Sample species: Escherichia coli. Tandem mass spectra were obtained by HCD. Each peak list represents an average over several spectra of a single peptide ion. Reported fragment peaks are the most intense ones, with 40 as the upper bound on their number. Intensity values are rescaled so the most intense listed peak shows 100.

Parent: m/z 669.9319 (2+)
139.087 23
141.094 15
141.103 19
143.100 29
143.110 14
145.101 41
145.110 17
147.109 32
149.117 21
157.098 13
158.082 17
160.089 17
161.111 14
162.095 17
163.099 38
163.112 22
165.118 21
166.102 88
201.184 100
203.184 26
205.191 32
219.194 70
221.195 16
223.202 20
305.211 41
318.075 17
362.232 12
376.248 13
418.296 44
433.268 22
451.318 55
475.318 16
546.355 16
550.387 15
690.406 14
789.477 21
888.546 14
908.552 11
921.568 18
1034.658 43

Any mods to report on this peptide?
Yes, the peptide bears an iTRAQ 8-plex tag on the N-terminus and an iTRAQ 8-plex tag on K8.

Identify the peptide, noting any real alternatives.
(itraq8)-LGASGVVK(itraq8)
Chance of being right: 99%

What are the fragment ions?
305.211 (intact tag), 418.296 (b1), 451.318 (y1), 475.318 (b2), 546.355 (b3), 550.387 (y2), 690.406 (b5), 789.477 (b6), 888.546 (b7), 921.568 (y7)